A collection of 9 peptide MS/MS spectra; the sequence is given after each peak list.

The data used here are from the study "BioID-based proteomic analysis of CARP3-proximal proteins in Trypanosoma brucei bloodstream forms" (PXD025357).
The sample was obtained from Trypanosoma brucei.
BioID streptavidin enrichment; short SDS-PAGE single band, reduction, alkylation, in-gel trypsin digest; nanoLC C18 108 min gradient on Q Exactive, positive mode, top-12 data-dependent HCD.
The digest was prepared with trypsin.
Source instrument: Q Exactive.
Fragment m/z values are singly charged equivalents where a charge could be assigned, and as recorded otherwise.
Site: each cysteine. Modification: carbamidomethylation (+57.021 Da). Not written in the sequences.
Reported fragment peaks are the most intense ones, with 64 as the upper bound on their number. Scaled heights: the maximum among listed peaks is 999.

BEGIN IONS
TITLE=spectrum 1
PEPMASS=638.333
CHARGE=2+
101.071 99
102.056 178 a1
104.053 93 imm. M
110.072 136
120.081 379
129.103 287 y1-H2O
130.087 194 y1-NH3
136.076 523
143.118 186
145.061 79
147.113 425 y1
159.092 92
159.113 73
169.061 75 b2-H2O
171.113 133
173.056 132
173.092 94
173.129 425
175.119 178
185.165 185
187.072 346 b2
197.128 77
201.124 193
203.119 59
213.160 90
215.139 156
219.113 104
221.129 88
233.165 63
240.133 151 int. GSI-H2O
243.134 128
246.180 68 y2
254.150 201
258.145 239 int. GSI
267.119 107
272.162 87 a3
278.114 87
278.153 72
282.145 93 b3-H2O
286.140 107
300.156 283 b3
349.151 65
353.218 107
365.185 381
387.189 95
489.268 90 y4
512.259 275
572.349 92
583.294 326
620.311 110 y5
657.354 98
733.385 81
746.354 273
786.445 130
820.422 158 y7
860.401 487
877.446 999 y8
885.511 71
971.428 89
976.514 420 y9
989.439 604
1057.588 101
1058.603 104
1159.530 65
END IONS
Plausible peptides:
* EGIVGSIMNEVK [99%]

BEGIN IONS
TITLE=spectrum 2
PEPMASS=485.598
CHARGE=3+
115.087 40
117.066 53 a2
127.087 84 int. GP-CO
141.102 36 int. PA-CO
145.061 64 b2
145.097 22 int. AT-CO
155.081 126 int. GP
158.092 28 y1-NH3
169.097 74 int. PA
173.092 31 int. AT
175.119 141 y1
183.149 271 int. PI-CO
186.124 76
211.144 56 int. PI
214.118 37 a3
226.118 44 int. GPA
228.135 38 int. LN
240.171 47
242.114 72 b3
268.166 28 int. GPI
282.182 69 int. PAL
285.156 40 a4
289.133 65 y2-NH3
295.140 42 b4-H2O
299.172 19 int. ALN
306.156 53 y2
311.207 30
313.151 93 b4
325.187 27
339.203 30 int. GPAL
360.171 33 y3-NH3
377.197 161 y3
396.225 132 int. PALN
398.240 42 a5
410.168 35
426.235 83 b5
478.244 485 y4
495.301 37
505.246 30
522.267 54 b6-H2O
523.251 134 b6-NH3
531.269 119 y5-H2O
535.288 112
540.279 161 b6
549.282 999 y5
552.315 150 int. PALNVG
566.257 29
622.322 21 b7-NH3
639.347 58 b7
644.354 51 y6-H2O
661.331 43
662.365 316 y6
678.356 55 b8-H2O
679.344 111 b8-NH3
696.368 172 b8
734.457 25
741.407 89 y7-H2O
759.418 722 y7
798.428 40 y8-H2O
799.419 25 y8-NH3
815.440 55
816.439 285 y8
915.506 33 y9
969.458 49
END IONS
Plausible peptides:
* SGPALNVGPIATAMR [99%]

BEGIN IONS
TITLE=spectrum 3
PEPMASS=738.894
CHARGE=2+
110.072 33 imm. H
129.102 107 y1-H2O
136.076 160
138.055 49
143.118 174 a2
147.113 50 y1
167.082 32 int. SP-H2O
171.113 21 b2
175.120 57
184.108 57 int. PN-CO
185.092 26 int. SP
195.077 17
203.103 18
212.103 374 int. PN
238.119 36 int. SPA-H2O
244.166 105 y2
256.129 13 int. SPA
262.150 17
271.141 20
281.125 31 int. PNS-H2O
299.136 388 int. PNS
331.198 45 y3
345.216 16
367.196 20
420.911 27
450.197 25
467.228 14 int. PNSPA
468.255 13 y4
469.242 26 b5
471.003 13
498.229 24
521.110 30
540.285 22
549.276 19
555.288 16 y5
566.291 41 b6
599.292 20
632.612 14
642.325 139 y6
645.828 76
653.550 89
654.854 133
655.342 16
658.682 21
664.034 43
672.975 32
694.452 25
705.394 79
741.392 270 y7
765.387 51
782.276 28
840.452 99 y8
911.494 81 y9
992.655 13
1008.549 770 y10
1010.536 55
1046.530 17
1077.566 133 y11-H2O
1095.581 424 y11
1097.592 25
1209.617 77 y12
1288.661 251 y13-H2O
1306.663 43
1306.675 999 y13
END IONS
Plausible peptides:
* GIPNSPAVVSSHSPK [99%]

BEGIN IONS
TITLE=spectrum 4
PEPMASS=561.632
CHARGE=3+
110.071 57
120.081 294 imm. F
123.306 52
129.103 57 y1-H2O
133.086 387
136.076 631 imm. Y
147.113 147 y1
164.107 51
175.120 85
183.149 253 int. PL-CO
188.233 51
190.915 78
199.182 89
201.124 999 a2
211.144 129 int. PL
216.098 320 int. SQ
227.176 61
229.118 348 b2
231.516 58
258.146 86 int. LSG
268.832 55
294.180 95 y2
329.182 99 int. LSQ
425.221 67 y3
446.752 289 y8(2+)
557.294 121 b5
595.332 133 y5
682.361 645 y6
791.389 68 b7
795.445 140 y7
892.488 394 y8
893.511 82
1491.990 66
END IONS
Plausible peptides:
* DLSQLYAPLSGIMFK [99%]

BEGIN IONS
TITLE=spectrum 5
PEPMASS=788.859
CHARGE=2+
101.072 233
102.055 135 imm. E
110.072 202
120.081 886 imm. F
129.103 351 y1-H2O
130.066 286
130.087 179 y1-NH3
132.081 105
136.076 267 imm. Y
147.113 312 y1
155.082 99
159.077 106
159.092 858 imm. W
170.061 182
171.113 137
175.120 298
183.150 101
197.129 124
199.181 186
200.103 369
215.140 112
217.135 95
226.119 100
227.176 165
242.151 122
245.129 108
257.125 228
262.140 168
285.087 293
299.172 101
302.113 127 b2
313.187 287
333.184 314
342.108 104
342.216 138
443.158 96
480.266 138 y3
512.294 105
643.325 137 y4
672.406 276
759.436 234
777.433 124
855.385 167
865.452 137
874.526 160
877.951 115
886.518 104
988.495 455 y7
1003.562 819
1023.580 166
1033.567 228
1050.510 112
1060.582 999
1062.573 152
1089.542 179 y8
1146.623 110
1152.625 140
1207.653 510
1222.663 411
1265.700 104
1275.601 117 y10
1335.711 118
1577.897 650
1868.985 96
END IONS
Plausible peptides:
* WDGETPTFYFWK [99%]

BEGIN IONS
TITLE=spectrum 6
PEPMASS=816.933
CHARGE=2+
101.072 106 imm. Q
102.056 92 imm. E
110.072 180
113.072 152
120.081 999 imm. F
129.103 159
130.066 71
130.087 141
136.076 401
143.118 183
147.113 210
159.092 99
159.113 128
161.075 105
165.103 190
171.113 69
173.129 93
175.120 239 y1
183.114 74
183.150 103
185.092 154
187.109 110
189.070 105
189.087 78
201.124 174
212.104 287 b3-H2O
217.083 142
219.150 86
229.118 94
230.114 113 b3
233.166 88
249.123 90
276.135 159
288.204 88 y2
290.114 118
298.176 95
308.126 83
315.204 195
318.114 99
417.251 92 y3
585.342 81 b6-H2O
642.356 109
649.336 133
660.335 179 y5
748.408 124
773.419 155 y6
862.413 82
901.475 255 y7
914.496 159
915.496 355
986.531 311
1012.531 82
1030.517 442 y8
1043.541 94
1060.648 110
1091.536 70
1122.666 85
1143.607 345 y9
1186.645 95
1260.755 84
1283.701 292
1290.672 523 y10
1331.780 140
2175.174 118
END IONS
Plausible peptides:
* ATGIFLEQLNEELR [99%]

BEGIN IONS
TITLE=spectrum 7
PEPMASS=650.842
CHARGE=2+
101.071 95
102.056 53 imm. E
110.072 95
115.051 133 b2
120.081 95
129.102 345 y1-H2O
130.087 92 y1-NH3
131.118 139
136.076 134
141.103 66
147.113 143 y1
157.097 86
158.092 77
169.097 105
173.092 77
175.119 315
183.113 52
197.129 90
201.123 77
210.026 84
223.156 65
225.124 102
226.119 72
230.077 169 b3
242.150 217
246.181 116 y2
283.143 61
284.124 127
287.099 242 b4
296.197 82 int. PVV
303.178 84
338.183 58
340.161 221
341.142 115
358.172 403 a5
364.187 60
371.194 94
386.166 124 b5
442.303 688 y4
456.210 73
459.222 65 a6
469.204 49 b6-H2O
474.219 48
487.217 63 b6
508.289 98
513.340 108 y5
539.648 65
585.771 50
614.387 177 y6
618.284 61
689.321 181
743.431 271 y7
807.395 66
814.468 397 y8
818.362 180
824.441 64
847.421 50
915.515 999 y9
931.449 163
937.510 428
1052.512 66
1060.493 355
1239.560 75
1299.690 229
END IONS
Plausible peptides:
* GGDGVTAETAPVVK [99%]

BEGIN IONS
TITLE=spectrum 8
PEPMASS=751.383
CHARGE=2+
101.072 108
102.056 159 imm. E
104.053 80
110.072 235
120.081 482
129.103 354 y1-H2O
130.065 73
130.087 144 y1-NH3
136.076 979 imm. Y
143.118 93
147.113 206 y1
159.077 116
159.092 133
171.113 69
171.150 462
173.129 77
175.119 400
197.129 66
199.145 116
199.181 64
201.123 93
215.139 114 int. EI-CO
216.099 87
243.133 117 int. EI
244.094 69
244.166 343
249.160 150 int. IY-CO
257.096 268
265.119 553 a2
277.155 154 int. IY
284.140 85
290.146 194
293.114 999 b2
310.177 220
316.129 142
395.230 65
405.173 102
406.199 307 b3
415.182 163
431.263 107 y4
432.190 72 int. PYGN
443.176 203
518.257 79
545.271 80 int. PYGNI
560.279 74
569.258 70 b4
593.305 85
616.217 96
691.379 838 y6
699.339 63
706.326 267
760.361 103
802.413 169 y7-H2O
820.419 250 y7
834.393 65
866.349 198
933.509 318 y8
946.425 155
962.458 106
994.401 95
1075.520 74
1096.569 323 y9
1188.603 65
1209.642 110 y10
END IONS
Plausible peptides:
* YEIYLEPYGNIK [99%]

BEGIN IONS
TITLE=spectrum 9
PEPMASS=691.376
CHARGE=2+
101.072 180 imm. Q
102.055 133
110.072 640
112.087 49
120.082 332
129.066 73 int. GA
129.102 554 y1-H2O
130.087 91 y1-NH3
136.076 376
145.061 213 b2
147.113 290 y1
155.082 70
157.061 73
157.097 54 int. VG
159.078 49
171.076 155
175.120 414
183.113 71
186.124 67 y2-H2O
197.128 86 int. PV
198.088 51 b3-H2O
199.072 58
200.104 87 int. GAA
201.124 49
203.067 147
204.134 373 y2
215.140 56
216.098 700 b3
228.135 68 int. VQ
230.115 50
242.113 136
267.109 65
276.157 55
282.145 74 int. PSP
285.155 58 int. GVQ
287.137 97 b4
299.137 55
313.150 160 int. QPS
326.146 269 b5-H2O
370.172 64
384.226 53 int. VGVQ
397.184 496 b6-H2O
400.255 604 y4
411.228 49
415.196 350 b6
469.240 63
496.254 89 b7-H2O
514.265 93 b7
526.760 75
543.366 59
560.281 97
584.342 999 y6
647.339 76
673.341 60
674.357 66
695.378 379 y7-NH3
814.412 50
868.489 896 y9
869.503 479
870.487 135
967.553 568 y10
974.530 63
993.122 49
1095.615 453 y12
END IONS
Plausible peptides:
* SGAAGAVGVQPSPVGK [99%]